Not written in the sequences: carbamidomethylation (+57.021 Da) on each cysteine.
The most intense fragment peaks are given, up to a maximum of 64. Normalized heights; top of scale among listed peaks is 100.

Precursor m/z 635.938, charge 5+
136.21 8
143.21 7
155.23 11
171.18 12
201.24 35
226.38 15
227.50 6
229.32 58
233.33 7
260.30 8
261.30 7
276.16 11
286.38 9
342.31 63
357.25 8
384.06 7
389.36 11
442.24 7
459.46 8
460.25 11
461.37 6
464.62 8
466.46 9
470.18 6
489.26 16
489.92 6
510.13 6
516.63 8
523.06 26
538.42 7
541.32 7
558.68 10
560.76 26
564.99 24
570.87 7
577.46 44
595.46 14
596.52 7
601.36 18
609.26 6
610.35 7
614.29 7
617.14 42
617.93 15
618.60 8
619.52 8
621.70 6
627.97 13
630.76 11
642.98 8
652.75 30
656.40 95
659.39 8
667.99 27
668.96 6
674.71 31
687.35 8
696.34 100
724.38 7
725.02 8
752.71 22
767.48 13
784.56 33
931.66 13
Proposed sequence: VADALANAAGHLDDLPGALSALSDLHAHK[+43.0058]LR
Confidence: strong
Elemental formula: C137H223N43O44; Calculated mass: 3174.6534 Da; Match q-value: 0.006; Observed mass: 3174.654 Da; Order taken from the database: V1-A2, D3-A4, N7-D13, P16-A18, S20-A21, L22-R31
Peak annotations: {"617.14": "y10++", "696.34": "y12++ +SA", "752.71": "y13++ +L", "577.46": "y16+++ +PGA", "171.18": "b2 +VA", "357.25": "b4 +DA", "470.18": "b5 +L", "541.32": "b6 +A", "610.35": "b13++", "667.99": "b14++ +D", "724.38": "b15++ +L", "143.21": "a2", "459.46": "y3 or y7++"}

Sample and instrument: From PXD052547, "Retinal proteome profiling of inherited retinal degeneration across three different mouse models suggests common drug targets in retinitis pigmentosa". In terms of species, the sample is from Mus musculus. Experimental condition: material: retina; genotype: RhoP23H/WT heterozygous; health: retinitis pigmentosa model (autosomal dominant). Proteins were cut into peptides with trypsin. Instrument: Orbitrap Fusion Lumos (fragmentation by HCD). Fragment tolerance: 0.5 m/z.